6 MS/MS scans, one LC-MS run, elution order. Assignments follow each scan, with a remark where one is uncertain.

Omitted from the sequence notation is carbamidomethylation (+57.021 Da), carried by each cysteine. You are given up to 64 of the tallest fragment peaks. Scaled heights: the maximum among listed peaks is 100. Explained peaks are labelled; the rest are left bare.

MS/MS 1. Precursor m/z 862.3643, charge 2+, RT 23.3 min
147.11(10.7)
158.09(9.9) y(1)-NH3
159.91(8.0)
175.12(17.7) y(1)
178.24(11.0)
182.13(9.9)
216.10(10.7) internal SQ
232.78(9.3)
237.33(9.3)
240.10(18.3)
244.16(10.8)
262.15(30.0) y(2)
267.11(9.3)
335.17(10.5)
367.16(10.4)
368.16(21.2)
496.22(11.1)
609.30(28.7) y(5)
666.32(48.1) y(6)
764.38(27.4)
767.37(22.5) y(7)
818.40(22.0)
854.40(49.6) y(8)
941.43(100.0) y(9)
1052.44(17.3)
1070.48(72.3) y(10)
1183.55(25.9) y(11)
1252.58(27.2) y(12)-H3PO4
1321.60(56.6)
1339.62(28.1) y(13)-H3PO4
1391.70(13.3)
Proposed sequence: ASQSS[Phospho]LESSTGPSYSR 80% or ASQS[Phospho]SLESSTGPSYSR 15%
The peaks do not settle the modification site.
Organism: Mus musculus
Observed mass: 1722.714 Da

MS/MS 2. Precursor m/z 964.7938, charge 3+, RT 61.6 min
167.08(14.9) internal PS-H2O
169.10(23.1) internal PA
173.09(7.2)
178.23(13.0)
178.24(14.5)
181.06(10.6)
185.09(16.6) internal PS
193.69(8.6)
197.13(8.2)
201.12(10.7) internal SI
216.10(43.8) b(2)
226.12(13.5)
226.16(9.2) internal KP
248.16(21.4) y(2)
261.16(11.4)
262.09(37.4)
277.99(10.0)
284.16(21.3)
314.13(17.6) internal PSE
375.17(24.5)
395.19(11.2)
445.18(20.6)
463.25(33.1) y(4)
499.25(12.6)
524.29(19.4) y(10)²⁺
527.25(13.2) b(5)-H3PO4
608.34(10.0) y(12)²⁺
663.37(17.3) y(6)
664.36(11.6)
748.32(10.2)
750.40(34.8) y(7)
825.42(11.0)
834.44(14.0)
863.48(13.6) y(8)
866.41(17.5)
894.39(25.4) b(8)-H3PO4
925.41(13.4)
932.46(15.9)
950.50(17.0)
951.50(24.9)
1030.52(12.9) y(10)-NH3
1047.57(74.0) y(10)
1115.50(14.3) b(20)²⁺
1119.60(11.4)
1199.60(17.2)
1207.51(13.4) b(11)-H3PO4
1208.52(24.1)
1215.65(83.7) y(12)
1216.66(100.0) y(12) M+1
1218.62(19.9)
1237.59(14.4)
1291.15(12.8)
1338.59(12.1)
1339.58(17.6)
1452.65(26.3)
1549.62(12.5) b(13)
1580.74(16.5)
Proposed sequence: SQES[Phospho]LTEHPSEMLKPAPSISSISQTK 80% or SQESLT[Phospho]EHPSEMLKPAPSISSISQTK 10% or SQESLTEHPS[Phospho]EMLKPAPSISSISQTK 5%
The peaks do not settle the modification site.
Organism: Mus musculus
Observed mass: 2891.360 Da

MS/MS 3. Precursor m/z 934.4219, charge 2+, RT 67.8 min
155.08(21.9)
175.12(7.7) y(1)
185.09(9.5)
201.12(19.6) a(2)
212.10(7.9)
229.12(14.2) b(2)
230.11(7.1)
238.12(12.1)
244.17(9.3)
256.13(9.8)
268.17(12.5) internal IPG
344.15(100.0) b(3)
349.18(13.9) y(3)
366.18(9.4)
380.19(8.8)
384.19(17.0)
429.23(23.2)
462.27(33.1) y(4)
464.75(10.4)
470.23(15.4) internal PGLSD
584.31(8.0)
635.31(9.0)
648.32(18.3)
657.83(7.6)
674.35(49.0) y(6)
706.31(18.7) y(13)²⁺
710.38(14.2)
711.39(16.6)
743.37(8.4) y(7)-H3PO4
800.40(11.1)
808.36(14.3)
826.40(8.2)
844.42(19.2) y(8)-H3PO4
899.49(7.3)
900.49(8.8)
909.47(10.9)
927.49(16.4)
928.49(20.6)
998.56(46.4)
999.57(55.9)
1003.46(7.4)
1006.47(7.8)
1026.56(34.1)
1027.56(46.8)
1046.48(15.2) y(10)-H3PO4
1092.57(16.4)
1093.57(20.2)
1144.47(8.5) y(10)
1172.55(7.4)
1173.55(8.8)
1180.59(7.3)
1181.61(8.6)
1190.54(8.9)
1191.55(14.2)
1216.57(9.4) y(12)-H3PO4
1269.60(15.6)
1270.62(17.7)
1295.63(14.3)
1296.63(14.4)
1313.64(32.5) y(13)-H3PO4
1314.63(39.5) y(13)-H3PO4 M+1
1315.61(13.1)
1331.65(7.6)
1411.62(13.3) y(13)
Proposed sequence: IDDIPGLSDTS[Phospho]PDLSSR 95%
Modifications: phosphorylation on S11
Chemical formula: C74H123N20O34P
Mass error: +2.4 ppm
Explained intensity: 38%
Observed mass: 1866.829 Da

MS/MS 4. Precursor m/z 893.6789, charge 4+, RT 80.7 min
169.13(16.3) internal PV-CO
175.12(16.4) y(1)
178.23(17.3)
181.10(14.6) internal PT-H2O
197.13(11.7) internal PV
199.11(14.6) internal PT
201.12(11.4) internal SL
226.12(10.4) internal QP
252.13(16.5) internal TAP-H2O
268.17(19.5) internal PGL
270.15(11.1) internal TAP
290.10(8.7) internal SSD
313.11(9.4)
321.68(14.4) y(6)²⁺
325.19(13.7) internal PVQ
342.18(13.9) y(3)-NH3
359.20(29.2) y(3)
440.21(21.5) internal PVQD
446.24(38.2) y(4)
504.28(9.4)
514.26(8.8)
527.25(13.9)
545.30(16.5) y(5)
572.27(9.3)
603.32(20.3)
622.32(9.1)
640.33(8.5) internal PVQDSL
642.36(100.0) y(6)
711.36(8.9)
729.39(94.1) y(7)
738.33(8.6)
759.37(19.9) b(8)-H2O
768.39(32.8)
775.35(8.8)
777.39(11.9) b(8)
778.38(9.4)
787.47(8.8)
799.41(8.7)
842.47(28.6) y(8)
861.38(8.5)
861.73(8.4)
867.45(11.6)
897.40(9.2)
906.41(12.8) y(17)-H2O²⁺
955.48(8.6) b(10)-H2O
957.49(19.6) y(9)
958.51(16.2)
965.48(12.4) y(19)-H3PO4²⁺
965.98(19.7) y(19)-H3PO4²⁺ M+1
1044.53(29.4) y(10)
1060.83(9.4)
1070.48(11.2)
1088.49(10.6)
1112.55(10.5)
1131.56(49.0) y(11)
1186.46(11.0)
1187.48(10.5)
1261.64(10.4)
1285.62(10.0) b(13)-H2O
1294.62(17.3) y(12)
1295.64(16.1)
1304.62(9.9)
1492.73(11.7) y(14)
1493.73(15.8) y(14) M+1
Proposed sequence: SSPGLYTAPVQDSLQPTAVS[Phospho]PTYSSDISPVSPSR 60% or SSPGLYTAPVQDSLQPT[Phospho]AVSPTYSSDISPVSPSR 10% or SS[Phospho]PGLYTAPVQDSLQPTAVSPTYSSDISPVSPSR 10%
The peaks do not settle the modification site.
Observed mass: 3570.686 Da

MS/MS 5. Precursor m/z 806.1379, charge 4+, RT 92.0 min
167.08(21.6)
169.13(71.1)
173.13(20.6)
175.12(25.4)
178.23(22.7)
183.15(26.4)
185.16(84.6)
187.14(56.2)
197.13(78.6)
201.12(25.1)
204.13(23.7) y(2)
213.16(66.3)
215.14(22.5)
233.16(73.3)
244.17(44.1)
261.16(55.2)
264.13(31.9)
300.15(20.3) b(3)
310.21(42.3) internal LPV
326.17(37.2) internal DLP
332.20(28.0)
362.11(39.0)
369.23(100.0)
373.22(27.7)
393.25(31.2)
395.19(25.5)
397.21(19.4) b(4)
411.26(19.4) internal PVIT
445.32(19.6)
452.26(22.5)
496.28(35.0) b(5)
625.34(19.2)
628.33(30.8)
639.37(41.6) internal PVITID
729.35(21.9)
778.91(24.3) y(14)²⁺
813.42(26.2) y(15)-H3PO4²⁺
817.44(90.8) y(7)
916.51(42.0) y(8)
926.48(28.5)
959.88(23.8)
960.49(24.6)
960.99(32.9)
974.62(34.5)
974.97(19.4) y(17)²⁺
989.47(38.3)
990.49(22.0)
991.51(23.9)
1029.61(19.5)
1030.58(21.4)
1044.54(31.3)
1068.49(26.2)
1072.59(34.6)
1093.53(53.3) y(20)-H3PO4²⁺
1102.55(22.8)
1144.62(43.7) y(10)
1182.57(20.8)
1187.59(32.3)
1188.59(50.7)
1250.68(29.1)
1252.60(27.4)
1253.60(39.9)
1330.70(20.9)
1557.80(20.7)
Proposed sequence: ADLPVITIDPAS[Phospho]PQS[Phospho]PESVDLVNEELKGK 95%
Modifications: phosphorylation on S12 and phosphorylation on S15
Chemical formula: C134H223N33O54P2
Mass error: +1.0 ppm
Explained intensity: 24%
Organism: Mus musculus
Observed mass: 3220.522 Da

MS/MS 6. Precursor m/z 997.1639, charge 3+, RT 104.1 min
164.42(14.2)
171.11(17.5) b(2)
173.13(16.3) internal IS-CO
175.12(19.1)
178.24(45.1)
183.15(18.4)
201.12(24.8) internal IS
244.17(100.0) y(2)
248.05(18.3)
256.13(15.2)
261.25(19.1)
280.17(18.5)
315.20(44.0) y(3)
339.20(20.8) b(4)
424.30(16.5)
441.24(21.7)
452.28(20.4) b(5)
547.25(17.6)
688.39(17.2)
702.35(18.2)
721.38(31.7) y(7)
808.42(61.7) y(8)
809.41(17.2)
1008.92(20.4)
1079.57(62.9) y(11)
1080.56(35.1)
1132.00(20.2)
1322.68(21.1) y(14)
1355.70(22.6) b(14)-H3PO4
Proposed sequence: LGAPISSGLS[Phospho]DLFDLTSGVGTLSGSYVAPK 30% or LGAPISS[Phospho]GLSDLFDLTSGVGTLSGSYVAPK 30% or LGAPIS[Phospho]SGLSDLFDLTSGVGTLSGSYVAPK 15% or LGAPISSGLSDLFDLT[Phospho]SGVGTLSGSYVAPK 10%
The peaks do not settle the modification site.
Organism: Mus musculus
Observed mass: 2988.470 Da

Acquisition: The analysed material came from Mus musculus. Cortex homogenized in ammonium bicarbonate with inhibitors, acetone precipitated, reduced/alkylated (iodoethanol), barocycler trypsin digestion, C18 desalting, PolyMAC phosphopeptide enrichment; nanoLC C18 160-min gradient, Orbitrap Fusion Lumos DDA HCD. Experimental condition: strain: C57; material: sensorimotor cortex homogenate; treatment: alpha-synuclein preformed fibrils; time: 3 months post-injection; extract: phosphopeptide enrichment (PolyMAC). The protease used was trypsin. Acquisition details: instrument Orbitrap Fusion Lumos, fragmentation HCD.